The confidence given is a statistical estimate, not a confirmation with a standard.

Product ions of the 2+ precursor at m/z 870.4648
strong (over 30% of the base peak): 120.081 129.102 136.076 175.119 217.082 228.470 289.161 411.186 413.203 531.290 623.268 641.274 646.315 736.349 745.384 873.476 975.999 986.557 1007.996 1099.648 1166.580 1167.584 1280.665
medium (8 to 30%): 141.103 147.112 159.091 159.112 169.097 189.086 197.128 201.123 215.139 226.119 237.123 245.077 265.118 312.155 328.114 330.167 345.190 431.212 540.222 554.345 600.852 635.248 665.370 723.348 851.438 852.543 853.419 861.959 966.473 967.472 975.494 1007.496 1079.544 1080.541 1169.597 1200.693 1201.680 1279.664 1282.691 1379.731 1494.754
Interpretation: (pyro)-QLADETLLKVDLENR
Certainty: 99%
Modified residues: cyclisation to pyroglutamate on the N-terminus; Molecular formula: C75H126N20O27; Calculated monoisotopic mass: 1738.9101 Da; Explained intensity: 42%; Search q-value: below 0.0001; Species: Homo sapiens; Residues the ladder does not order: Q1-D4, L12-E13
Assignments: y1 (175.119) | y2 (289.161) | y4 (531.290) | y5 (646.315) | y6 (745.384) | y7 (873.476) | y8 (986.557) | y9 (1099.648) | y10 (1200.693) | y10++ (600.852) | y11++ (665.370) | b4 (411.186) | b5 (540.222) | b6 (641.274) | b6-H2O (623.268) | b7-H2O (736.349) | a2 (197.128) | parent-NH3++ (861.959) | int TL (215.139) | int DE (245.077)
Probable co-eluting peptide: TDITYPAGFM(ox)DVISIDKTGENFR (3+), giving b2 (217.082) | b3 (330.167) | b4 (431.212) | y7 (851.438) | y9 (1079.544) | y10 (1166.580) | y11 (1279.664)

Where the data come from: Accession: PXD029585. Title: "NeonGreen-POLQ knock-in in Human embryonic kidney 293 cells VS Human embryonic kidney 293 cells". The biological source of the sample is Homo sapiens. Proteolytic enzyme: trypsin. Fragmentation: HCD; instrument: Orbitrap Exploris 480.